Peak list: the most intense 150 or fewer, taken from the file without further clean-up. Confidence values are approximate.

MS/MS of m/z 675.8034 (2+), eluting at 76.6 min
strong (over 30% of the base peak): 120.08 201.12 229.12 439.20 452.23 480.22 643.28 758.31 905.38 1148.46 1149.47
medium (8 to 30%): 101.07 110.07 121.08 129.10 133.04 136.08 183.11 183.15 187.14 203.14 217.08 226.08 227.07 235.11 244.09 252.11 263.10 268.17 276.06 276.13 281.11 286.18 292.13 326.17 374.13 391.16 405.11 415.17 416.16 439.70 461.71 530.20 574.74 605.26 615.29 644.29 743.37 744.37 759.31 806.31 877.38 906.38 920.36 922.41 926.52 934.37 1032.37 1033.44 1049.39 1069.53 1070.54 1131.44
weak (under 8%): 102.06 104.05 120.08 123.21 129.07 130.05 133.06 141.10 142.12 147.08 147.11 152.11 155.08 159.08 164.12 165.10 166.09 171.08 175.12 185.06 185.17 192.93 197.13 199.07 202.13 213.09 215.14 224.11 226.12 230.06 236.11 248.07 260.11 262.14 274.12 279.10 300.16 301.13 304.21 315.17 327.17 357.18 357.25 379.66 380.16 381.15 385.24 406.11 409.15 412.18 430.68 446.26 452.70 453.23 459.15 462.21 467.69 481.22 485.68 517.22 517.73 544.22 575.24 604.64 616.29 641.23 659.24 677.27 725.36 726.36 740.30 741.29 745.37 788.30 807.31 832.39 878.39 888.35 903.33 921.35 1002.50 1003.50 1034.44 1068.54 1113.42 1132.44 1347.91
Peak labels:
120.08 → imm(F)
201.12 → a2
1148.46 → b9
758.31 → b6
1149.47 → b9 isotope
905.38 → b7
229.12 → b2
480.22 → b4
643.28 → b5
452.23 → a4
110.07 → imm(H)
203.14 → y2
244.09 → internal EN
759.31 → b6 isotope
101.07 → imm(Q)
235.11 → internal DF-CO
906.38 → b7 isotope
1033.44 → b8
615.29 → a5
877.38 → a7
391.16 → internal DFQ
252.11 → internal NH
1131.44 → b9-NH3
416.16 → internal HYD
415.17 → internal NHY
276.13 → internal FQ
644.29 → b5 isotope
574.74 → b9++
530.20 → internal NHYD
226.08 → internal EN-H2O
136.08 → imm(Y)
121.08 → imm(F) isotope
263.10 → internal DF
279.10 → internal YD
740.30 → b6-H2O
379.66 → b6++
102.06 → imm(E)
1034.44 → b8 isotope
741.29 → b6-NH3
481.22 → b4 isotope
1132.44 → b9-NH3 isotope
888.35 → b7-NH3
616.29 → a5 isotope
517.22 → b8++
544.22 → internal ENHY
575.24 → b9++ isotope
224.11 → internal NH-CO
202.13 → a2 isotope
301.13 → internal HY
381.15 → internal ENH
236.11 → internal DF-CO isotope
453.23 → a4 isotope
315.17 → a3
878.39 → a7 isotope
380.16 → b6++ isotope
357.18 → internal QDI
517.73 → b8++ isotope
300.16 → y3-H2O
ID: VENHYDFQDIA (near certain)
PTMs: none | Molecular formula: C60H83N15O21 | Share of listed intensity explained: 63% | Backbone bonds with an ion: 7 of 10 | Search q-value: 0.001 | Taxon: Homo sapiens | Neutral mass: 1349.592 Da | Specificity: one end was not made by the enzyme | Residues whose order the peaks leave open: V1-E2, N3-H4, I10-A11

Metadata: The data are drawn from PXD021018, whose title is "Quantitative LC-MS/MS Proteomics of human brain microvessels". Species of origin: Homo sapiens. Sample conditions: material: brain microvessels; extract: tryptic peptides (FASP). Enzyme used for proteolysis: trypsin. Spectra were recorded on Q Exactive HF using HCD fragmentation.